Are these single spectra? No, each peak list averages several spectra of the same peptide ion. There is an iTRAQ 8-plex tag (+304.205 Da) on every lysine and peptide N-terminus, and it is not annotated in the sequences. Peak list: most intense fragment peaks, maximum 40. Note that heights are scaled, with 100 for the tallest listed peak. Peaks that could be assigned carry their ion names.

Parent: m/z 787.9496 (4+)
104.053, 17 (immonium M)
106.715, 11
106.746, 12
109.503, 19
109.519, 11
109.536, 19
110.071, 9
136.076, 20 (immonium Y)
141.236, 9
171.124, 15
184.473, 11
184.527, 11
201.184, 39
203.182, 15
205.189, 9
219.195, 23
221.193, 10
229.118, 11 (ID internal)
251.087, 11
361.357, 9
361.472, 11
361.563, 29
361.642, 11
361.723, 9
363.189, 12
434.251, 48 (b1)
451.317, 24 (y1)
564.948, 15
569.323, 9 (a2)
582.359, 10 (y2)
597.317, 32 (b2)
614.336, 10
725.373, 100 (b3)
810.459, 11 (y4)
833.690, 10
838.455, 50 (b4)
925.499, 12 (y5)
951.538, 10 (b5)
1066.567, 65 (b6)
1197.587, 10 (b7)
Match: EYQIIDMLIGPTLKDEVMK
Conf.: secure
PTMs: only the fixed ones; Molecular formula: C121[13C]21H238N31[15N]3O40S2; Theoretical neutral mass: 3147.7692 Da; Share of listed intensity explained: 55%; Cleavages seen: 11 of 18; Protein: Small ribosomal subunit protein uS5x (RPS2C, P49688); Location: 84-102; Protein's organism: Arabidopsis thaliana; Order not shown by the fragments: L8-K14, E16-V17

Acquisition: This sample is of Arabidopsis thaliana origin. MS/MS fragmentation: HCD.